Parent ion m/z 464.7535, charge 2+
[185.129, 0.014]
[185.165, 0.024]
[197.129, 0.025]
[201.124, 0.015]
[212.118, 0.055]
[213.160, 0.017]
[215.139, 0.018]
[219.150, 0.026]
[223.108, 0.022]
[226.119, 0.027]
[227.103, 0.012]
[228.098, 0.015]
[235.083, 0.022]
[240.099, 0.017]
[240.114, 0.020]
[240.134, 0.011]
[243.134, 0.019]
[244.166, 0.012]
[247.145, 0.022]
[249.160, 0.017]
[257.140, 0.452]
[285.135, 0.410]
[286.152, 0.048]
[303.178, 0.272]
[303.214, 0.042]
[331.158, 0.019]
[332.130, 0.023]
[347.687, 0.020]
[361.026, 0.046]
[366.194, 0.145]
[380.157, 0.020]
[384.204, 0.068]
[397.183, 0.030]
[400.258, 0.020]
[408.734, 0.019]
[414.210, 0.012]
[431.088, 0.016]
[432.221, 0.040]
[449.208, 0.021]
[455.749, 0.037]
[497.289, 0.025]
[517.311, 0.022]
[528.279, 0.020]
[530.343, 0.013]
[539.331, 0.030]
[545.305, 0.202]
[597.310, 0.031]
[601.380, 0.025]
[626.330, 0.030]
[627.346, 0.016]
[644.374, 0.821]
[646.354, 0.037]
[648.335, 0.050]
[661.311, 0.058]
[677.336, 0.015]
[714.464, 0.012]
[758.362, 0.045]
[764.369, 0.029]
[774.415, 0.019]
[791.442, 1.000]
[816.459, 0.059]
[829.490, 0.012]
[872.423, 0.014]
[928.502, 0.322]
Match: HFVLEQR
ID confidence: 0.99
Modifications: none; Elemental formula: C42H65N13O11; Precursor mass error: -0.2 ppm; Matched intensity: 80%; Bond coverage: 5 of 6; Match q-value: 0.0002; Protein's organism: Saccharomyces cerevisiae; Neutral mass: 927.492 Da; Stretches of unproven order: Q6-R7
Annotation: 791.442 (y6), 644.374 (y5), 257.140 (a2), 285.135 (b2), 928.502 (precursor), 303.178 (y2), 545.305 (y4), 366.194 (b3-H2O), 384.204 (b3), 286.152 (y2-NH3), 432.221 (y3), 455.749 (precursor-H2O 2+), 626.330 (b5), 219.150 (FV-CO internal), 497.289 (b4), 185.165 (VL-CO internal), 247.145 (FV internal), 528.279 (y4-NH3), 243.134 (LE internal), 774.415 (y6-NH3), 215.139 (LE-CO internal), 213.160 (VL internal), 627.346 (y5-NH3), 414.210 (y3-H2O)

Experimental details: The sample derives from Saccharomyces cerevisiae. Recorded for this sample: material: affinity pull-down eluate. Enzyme: trypsin. Recorded on Orbitrap Fusion Lumos. The peak lists were processed by MaxQuant, which moves fragments of known charge to their 1+ m/z.